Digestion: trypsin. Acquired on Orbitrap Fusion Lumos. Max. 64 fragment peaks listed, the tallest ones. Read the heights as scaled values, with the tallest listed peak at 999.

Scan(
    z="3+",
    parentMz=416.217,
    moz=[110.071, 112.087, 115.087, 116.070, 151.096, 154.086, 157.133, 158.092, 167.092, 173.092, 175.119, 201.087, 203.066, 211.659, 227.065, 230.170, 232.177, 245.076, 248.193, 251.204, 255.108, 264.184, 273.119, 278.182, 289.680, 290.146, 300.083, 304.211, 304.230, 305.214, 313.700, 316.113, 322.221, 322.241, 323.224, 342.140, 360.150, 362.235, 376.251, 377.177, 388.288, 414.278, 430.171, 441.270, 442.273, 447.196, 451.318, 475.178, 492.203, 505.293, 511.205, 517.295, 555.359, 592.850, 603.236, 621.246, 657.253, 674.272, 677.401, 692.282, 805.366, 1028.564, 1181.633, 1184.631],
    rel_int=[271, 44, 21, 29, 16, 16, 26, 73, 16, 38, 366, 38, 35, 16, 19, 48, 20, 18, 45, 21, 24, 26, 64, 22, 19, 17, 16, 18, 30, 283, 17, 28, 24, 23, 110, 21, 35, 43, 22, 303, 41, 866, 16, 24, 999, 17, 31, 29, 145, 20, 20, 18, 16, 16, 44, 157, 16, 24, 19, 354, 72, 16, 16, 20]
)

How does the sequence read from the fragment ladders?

Precursor m/z 416.217 at 3+ works out to 1245.629 Da neutral mass.

From the C-terminus, the y series, with water plus one proton (19.018) as its origin:
y1 175.119: +156.101 = R
y2 290.146: +115.027 = D
y3 377.177: +87.031 = S
y4 492.203: +115.026 = D
y5 621.246: +129.043 = E
y6 692.282: +71.036 = A
y7 805.366: +113.084 = L/I
From the end of the y ladder to the whole peptide (MH+): 441.27 = H with the terminal +304.21

b fragments, read from the N-terminus, starting with one proton (1.007):
b1 442.273: +441.266 = H with the terminal +304.21
b2 555.359: +113.086 = L/I

Matched peptide: [+304.2071]-HIAEDSDR. Calculated mass: 1245.627 Da. Telling L from I takes more than these masses.

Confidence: very strong
Matched peaks:
  175.119 y1
  290.146 y2
  377.177 y3
  492.203 y4
  621.246 y5
  692.282 y6
  805.366 y7
  442.273 b1
  555.359 b2
  278.182 b2(2+)
  313.700 b3(2+)
  158.092 y1-NH3
  273.119 y2-NH3
  360.150 y3-NH3
  475.178 y4-NH3
  603.236 y5-H2O
  674.272 y6-H2O
  414.278 a1
  173.092 internal AE-CO
  201.087 internal AE
  203.066 internal DS
  227.065 internal ED-H2O
  245.076 internal ED
  316.113 internal AED
  110.071 H immonium
  112.087 R-NH3 immonium
  305.214 cleaved tag